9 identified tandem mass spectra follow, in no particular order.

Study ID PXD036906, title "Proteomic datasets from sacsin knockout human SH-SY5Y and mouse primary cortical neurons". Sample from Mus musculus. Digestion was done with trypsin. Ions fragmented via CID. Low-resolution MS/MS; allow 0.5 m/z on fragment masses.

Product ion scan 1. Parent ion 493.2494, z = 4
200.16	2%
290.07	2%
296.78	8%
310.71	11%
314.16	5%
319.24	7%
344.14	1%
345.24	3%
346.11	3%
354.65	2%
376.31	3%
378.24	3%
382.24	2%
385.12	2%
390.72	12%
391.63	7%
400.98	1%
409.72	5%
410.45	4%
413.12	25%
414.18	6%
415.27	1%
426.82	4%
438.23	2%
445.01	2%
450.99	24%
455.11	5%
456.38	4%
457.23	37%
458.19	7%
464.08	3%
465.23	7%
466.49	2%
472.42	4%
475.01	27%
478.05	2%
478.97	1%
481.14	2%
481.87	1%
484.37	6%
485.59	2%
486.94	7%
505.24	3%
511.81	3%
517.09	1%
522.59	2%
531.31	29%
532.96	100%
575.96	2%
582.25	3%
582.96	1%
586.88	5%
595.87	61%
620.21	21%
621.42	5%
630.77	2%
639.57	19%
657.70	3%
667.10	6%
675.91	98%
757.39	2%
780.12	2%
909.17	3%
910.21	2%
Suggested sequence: [TMT6plex]-NLYC[Carbamidomethyl]ELEELQHHR
Confidence: 0.99
Alternatives: none close
Residues whose order the peaks leave open: N1-L2, E8-R13
Peak identities: 410.45 (y6++), 475.01 (y7++), 531.31 (y8++), 595.87 (y9++), 675.91 (y10++), 450.99 (y10+++), 757.39 (y11++), 457.23 (b2), 620.21 (b3), 310.71 (b3++), 390.72 (b4++), 511.81 (b6++), 458.19 (b2 M+1)

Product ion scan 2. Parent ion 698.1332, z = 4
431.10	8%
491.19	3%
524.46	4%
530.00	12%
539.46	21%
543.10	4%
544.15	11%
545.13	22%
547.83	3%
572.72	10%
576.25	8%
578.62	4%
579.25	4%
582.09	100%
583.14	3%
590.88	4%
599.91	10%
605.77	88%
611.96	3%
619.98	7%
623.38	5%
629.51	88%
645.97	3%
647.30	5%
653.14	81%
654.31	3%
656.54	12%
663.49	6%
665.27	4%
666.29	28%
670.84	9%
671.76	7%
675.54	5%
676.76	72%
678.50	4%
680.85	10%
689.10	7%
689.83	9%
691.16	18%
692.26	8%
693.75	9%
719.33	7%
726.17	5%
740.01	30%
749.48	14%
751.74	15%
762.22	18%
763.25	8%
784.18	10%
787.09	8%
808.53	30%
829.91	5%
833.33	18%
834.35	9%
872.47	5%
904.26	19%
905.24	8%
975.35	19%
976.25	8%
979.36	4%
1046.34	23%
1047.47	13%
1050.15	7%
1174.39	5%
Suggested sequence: [TMT6plex]-RSPVSPQLQQQHQAAAAAFLQQR
Confidence: 0.99
Alternatives: none close
Residues whose order the peaks leave open: R1-Q7, Q21-R23
Peak identities: 431.10 (y3), 544.15 (y4), 691.16 (y5), 762.22 (y6), 833.33 (y7), 904.26 (y8), 975.35 (y9), 1046.34 (y10), 1174.39 (y11), 656.54 (y12++), 784.18 (y14++), 491.19 (b7++), 547.83 (b8++), 740.01 (b11++), 808.53 (b12++), 539.46 (b12+++), 582.09 (b13+++), 605.77 (b14+++), 629.51 (b15+++), 653.14 (b16+++), 676.76 (b17+++), 749.48 (b19+++), 787.09 (b20+++), 693.75 (precursor-H2O++++), 692.26 (y5 M+1), 763.25 (y6 M+1), 834.35 (y7 M+1), 905.24 (y8 M+1), 976.25 (y9 M+1), 1047.47 (y10 M+1)

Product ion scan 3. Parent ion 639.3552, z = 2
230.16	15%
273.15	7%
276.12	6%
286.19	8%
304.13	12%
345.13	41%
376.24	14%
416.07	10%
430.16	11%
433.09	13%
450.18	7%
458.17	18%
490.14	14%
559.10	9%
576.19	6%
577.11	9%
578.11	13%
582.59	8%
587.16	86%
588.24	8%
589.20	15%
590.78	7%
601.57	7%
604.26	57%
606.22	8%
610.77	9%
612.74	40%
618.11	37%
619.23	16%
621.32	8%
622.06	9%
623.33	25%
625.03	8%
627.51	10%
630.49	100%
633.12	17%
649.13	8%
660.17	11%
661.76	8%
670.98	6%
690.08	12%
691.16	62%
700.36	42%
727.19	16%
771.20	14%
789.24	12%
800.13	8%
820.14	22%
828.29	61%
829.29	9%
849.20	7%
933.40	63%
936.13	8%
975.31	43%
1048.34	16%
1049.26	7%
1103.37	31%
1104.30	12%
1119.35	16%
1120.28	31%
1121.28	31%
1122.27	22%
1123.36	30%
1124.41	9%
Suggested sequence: [TMT6plex]-DIEIQFQR
Confidence: 0.99
Alternatives: none close
Residues whose order the peaks leave open: none
Peak identities: 450.18 (y3), 578.11 (y4), 691.16 (y5), 820.14 (y6), 933.40 (y7), 345.13 (b1), 458.17 (b2), 587.16 (b3), 700.36 (b4), 828.29 (b5), 975.31 (b6), 1103.37 (b7), 433.09 (y3-NH3), 430.16 (a2), 559.10 (a3), 630.49 (precursor-H2O++), 588.24 (b3 M+1), 829.29 (b5 M+1), 1104.30 (b7 M+1)

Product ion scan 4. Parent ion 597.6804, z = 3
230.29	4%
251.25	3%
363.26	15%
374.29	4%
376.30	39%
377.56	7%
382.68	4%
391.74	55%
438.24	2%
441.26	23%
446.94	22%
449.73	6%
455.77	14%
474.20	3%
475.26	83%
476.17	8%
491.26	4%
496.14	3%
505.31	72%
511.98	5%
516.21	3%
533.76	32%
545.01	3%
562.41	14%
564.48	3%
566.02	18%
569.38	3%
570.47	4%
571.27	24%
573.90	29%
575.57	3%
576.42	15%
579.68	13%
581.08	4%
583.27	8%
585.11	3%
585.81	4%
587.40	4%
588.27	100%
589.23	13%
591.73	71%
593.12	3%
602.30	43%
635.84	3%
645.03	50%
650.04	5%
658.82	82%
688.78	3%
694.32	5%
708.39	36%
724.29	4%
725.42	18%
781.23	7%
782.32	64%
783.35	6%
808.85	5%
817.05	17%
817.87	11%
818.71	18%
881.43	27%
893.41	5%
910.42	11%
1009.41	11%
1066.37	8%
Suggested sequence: [TMT6plex]-NATEHVQGHLVK[TMT6plex]
Confidence: 0.99
Alternatives: none close
Residues whose order the peaks leave open: H5-V6, Q7-G8
Peak identities: 376.30 (y1), 475.26 (y2), 588.27 (y3), 725.42 (y4), 363.26 (y4++), 910.42 (y6), 455.77 (y6++), 573.90 (y8++), 688.78 (y10++), 724.29 (y11++), 516.21 (b3), 645.03 (b4), 881.43 (b6), 441.26 (b6++), 1066.37 (b8), 533.76 (b8++), 602.30 (b9++), 658.82 (b10++), 708.39 (b11++), 571.27 (y3-NH3), 391.74 (b5++ or y5++), 505.31 (y7++ or b7++), 782.32 (y5 or b5), 1009.41 (b7 or y7), 591.73 (precursor-H2O+++), 476.17 (y2 M+1), 589.23 (y3 M+1)

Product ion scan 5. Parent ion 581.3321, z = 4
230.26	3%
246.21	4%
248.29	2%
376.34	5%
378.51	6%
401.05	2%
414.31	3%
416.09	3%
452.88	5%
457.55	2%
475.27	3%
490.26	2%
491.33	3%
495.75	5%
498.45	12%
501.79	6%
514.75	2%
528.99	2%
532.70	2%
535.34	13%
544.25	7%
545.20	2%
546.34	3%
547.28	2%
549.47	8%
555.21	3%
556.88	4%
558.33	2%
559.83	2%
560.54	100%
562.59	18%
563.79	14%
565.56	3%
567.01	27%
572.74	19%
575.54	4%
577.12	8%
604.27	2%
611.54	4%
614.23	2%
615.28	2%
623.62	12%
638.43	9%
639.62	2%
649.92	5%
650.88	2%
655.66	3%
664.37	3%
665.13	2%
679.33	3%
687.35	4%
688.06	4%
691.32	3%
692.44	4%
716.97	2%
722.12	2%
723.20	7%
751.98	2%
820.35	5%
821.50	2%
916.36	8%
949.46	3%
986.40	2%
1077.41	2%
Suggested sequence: [TMT6plex]-LAYNEEQIHK[TMT6plex]FDK[TMT6plex]
Confidence: 0.99
Alternatives: none close
Residues whose order the peaks leave open: L1-A2, Y3-N4
Peak identities: 376.34 (y1), 491.33 (y2), 638.43 (y3), 498.45 (y4++), 567.01 (y5++), 623.62 (y6++), 687.35 (y7++), 751.98 (y8++), 414.31 (b2), 691.32 (b4), 820.35 (b5), 949.46 (b6), 475.27 (b6++), 1077.41 (b7), 664.37 (b9++), 562.59 (b10+++), 916.36 (b11++), 549.47 (a3), 639.62 (y3 M+1), 821.50 (b5 M+1)

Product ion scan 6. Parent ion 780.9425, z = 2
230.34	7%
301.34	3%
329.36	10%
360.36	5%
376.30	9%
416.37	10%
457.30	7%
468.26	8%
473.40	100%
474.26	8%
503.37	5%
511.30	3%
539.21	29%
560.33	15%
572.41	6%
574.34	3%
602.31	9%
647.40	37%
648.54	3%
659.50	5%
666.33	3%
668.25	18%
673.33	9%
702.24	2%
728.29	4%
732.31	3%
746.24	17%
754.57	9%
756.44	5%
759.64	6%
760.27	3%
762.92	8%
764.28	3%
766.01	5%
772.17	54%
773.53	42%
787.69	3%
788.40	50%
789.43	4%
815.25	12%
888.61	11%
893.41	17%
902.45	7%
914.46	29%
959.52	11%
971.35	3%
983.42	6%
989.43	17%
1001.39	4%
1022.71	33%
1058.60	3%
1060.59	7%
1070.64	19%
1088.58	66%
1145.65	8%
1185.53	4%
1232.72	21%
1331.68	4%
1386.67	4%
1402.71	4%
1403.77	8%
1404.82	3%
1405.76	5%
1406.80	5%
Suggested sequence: [TMT6plex]-VSWADNSVPK[TMT6plex]
Confidence: 0.99
Alternatives: none close
Residues whose order the peaks leave open: none
Peak identities: 376.30 (y1), 473.40 (y2), 572.41 (y3), 659.50 (y4), 773.53 (y5), 888.61 (y6), 959.52 (y7), 1145.65 (y8), 1232.72 (y9), 329.36 (b1), 416.37 (b2), 602.31 (b3), 673.33 (b4), 788.40 (b5), 902.45 (b6), 989.43 (b7), 1088.58 (b8), 1185.53 (b9), 756.44 (y5-NH3), 1070.64 (b8-H2O), 301.34 (a1), 574.34 (a3), 1060.59 (a8), 772.17 (precursor-H2O++), 474.26 (y2 M+1), 789.43 (b5 M+1)

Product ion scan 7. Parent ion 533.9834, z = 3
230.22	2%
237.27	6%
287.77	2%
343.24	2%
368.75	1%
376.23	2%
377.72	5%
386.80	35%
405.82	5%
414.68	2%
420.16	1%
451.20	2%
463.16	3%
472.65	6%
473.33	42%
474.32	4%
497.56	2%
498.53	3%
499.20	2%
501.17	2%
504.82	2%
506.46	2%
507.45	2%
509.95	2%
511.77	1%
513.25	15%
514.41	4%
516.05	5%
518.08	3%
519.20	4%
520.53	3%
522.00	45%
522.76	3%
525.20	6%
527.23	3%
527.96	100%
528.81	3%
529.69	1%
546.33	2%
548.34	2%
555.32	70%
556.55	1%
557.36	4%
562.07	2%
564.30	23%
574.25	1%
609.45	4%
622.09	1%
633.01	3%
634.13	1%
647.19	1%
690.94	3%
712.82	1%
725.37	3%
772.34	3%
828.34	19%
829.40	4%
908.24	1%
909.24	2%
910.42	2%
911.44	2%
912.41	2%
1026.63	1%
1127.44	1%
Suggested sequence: [TMT6plex]-LGTPTEPTTPK[TMT6plex]
Confidence: 0.99
Alternatives: none close
Residues whose order the peaks leave open: L1-E6, P7-T8
Peak identities: 376.23 (y1), 473.33 (y2), 237.27 (y2++), 287.77 (y3++), 772.34 (y5), 386.80 (y5++), 828.34 (b6), 564.30 (b9++), 557.36 (y3-NH3), 405.82 (b6-H2O++), 555.32 (b9-H2O++), 527.96 (precursor-H2O+++), 474.32 (y2 M+1), 829.40 (b6 M+1)

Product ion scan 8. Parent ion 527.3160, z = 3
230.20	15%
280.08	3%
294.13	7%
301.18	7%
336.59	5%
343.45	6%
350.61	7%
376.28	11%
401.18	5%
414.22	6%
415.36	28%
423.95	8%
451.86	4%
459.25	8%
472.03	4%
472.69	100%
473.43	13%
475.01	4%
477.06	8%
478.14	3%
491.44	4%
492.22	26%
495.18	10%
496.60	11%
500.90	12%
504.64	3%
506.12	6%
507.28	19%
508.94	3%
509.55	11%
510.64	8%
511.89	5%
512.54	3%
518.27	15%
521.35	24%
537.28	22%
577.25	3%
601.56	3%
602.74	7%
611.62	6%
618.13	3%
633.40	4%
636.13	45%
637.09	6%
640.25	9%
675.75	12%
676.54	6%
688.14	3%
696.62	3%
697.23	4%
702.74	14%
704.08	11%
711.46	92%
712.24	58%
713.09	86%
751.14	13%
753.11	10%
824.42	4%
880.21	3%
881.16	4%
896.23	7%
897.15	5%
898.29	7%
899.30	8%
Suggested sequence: [TMT6plex]-K[TMT6plex]LEDEMK[TMT6plex]
Confidence: 0.99
Alternatives: none close
Residues whose order the peaks leave open: K1-L2
Peak identities: 507.28 (y2), 636.13 (y3), 751.14 (y4), 880.21 (y5), 415.36 (b3++), 472.69 (b4++), 537.28 (b5++), 602.74 (b6++), 376.28 (y1 or y4++), 521.35 (precursor-H2O+++), 637.09 (y3 M+1)

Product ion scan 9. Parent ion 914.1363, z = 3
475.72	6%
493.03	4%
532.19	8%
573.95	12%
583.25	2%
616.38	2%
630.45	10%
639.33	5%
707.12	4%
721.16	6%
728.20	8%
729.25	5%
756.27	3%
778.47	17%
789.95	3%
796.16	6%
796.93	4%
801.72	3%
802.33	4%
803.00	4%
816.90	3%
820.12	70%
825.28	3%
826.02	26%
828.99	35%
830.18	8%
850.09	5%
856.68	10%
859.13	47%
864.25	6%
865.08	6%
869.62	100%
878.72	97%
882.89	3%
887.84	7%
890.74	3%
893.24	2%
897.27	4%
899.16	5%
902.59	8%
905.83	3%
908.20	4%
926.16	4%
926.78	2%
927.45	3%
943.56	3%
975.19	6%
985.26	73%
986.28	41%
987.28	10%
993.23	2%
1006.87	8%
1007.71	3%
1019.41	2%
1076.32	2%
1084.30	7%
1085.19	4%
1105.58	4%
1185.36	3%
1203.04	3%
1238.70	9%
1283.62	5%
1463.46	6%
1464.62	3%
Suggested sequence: [TMT6plex]-VEANLHGLTLYDTVPC[Carbamidomethyl]PVNNER
Confidence: 0.99
Alternatives: none close
Residues whose order the peaks leave open: V1-L5, G7-L10, Y11-D12, P15-C16, P17-V18, N19-R22
Peak identities: 532.19 (y4), 728.20 (y6), 985.26 (y8), 1084.30 (y9), 1185.36 (y10), 1463.46 (y12), 756.27 (b5), 893.24 (b6), 778.47 (b12++), 828.99 (b13++), 878.72 (b14++), 1006.87 (b16++), 573.95 (b9-H2O++), 630.45 (b10-H2O++), 820.12 (b13-H2O++), 869.62 (b14-H2O++), 986.28 (y8 M+1), 1085.19 (y9 M+1), 1464.62 (y12 M+1)